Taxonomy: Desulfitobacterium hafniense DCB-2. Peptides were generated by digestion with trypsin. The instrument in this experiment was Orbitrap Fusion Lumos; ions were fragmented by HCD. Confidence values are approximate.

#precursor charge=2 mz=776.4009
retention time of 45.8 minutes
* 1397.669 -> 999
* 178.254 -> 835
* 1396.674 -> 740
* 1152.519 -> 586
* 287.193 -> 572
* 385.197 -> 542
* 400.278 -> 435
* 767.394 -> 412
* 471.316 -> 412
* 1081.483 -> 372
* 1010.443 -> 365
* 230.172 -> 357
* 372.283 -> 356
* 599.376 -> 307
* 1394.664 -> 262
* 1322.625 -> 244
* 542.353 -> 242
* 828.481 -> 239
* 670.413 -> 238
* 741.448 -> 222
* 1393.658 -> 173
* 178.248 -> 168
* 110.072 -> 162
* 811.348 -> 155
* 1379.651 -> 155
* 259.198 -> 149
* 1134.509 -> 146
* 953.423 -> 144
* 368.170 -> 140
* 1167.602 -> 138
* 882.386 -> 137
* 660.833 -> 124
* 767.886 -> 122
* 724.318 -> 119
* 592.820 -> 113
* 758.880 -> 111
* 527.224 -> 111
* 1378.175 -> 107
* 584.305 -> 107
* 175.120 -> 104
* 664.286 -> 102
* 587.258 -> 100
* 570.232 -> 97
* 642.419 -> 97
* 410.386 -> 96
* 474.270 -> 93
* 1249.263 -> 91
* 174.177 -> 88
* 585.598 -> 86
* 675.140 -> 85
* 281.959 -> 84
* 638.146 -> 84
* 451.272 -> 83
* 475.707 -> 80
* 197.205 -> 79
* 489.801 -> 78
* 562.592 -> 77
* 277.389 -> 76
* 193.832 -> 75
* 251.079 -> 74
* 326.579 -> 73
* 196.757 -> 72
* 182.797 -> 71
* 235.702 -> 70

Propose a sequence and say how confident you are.
- (tmt)-GIAAGAASHSDH(ox)GR | 0.90

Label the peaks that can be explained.
110.07: H immonium, 175.12: y1, 230.17: intact tag, 259.20: a1, 287.19: b1, 368.17: y3-NH3, 372.28: a2, 385.20: y3, 400.28: b2, 471.32: b3, 474.27: b9-H2O²⁺, 542.35: b4, 570.23: y5-NH3, 584.31: b11²⁺, 587.26: y5, 599.38: b5, 642.42: a6, 660.83: b12²⁺, 670.41: b6, 724.32: y6, 741.45: b7, 767.39: precursor-H2O²⁺, 767.89: precursor-NH3²⁺, 811.35: y7, 828.48: b8, 882.39: y8, 953.42: y9, 1010.44: y10, 1081.48: y11, 1134.51: y12-H2O, 1152.52: y12, 1167.60: b11

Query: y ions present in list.
y1, y3, y5, y6, y7, y8, y9, y10, y11 and y12.

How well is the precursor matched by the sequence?
Theory gives m/z 776.3949; the error is then +7.7 ppm.

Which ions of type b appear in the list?
b1, b2, b3, b4, b5, b6, b7, b8, b11 and b12.